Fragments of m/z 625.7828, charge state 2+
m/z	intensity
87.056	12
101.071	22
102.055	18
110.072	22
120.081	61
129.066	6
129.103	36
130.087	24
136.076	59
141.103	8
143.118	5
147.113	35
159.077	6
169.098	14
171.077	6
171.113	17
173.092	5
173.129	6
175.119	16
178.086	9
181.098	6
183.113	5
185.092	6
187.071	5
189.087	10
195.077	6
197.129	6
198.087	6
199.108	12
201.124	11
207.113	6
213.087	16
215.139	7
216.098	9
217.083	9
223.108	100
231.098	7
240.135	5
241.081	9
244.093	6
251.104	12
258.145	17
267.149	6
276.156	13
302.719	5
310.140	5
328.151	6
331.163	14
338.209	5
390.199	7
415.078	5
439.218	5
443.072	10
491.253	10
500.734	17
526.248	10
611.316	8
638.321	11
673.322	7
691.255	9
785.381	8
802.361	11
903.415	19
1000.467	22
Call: SYPTEFSYEK
How sure: near certain, 99%
Modifications: none
Chemical formula: C58H79N11O20
Matched intensity: 61%
Neutral mass: 1249.551 Da
Specificity: one end was not made by the enzyme
Stretches of unproven order: S1-Y2
Fragment ions: 147.113: y1, 276.156: y2, 439.218: y3, 526.248: y4, 673.322: y5, 802.361: y6, 903.415: y7, 1000.467: y8, 500.734: y8 2+, 251.104: b2, 129.103: y1-H2O, 130.087: y1-NH3, 258.145: y2-H2O, 223.108: a2, 171.113: internal-PT-CO, 181.098: internal-PT-H2O, 199.108: internal-PT, 213.087: internal-TE-H2O, 231.098: internal-TE, 310.140: internal-PTE-H2O, 328.151: internal-PTE, 102.055: Imm-E, 120.081: Imm-F, 136.076: Imm-Y

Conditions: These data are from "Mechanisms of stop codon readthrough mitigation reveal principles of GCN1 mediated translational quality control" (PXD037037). The study covers Caenorhabditis elegans and Homo sapiens. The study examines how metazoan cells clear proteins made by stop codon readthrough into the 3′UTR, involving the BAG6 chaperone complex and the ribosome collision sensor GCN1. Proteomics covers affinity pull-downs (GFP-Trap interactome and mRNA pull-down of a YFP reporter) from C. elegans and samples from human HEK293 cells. Proteins were digested with trypsin. The measurements used Q Exactive HF as the mass spectrometer and HCD for fragmentation.